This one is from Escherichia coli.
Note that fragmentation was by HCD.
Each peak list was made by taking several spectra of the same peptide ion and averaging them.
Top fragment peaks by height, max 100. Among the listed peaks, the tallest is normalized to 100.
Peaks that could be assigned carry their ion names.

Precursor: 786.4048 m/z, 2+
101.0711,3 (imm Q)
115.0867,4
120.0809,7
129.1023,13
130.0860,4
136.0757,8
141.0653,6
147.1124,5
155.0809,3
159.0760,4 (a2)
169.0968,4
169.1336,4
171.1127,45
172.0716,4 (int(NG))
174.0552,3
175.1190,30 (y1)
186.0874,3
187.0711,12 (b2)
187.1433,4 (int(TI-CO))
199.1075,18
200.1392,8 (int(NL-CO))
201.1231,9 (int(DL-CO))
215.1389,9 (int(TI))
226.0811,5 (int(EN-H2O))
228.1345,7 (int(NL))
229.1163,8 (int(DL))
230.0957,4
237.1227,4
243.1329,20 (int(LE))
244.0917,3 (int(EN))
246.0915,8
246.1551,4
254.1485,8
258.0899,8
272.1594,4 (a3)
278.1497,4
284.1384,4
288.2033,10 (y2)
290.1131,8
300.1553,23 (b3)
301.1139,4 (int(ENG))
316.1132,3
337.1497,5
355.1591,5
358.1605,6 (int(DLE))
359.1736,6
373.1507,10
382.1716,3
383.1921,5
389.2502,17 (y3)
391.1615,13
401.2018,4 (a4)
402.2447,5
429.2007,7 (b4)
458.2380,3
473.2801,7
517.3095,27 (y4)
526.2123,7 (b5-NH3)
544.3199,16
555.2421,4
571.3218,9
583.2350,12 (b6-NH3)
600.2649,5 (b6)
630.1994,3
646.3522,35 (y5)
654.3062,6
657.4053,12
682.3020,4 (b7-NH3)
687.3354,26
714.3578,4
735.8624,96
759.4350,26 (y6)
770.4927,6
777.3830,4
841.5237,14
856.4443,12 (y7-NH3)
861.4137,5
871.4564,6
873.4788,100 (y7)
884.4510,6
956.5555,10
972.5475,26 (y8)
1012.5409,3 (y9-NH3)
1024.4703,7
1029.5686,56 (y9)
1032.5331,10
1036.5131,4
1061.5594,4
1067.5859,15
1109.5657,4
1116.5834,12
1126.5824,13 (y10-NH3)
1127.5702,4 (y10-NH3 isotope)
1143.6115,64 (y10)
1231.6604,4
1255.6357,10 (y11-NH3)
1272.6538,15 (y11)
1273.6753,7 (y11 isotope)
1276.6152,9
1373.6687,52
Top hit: ADLENGVNLEQTIR
Est. probability: 99%
PTMs: none
Molecular formula: C65H110N20O25
Theoretical neutral mass: 1570.7951 Da
Protein match: Formate acetyltransferase 1 (pflB, P09373)
Position in protein: 206-219
Organism: Escherichia coli
Residues the ladder does not order: A1-D2